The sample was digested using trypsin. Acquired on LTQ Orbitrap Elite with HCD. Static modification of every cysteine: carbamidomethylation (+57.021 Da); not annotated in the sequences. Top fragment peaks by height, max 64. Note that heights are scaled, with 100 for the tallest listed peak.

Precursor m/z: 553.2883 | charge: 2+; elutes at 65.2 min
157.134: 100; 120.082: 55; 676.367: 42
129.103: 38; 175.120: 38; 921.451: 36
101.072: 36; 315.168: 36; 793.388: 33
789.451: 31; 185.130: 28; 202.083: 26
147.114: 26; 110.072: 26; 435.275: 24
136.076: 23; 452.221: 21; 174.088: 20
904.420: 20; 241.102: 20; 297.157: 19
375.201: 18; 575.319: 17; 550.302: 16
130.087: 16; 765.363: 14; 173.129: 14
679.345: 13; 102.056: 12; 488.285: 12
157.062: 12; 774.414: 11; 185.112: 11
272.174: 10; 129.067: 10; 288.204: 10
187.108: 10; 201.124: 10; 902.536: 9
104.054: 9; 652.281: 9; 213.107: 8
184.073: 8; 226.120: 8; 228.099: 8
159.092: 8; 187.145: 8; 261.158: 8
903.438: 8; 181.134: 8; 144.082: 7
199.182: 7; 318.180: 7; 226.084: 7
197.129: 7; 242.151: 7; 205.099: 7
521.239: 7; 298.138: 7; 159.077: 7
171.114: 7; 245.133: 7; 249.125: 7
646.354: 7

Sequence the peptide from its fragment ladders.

The neutral mass calculated from the precursor m/z 553.2883 and charge 2+ is 1104.562 Da.

y series, read from the C-terminus, starting from water plus a proton (19.018):
y1 175.120: +156.102 = R
y2 288.204: +113.084 = L/I
y3 435.275: +147.071 = F
y4 550.302: +115.027 = D
y5 679.345: +129.043 = E
y6 793.388: +114.043 = N
y7 921.451: +128.063 = Q
Step from the last y ion to MH+: 184.12 = a gap, perhaps A + L/I

Putting the steps together: <gap 184.12>QNEDFLR. This is not a full sequence. L is written for L/I.

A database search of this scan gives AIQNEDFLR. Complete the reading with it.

Gap 184.12 -> AI (184.121)
Total: 1104.556 Da calculated, 1104.562 Da from the precursor.

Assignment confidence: 0.99
Peaks accounted for: 175.12 [y1]; 288.20 [y2]; 435.28 [y3]; 550.30 [y4]; 679.35 [y5]; 793.39 [y6]; 921.45 [y7]; 185.13 [b2]; 903.44 [y7-H2O]; 904.42 [y7-NH3]; 452.22 [y7-H2O^2+]; 157.13 [a2]; 101.07 [immonium Q]; 102.06 [immonium E]; 120.08 [immonium F]
Likely co-fragmented peptide: NSLITSLGGNK (2+, m/z 552.31): 147.11 [y1]; 202.08 [b2]; 261.16 [y2]; 315.17 [b3]; 318.18 [y3]; 375.20 [y4]; 488.29 [y5]; 575.32 [y6]; 676.37 [y7]; 789.45 [y8]; 902.54 [y9]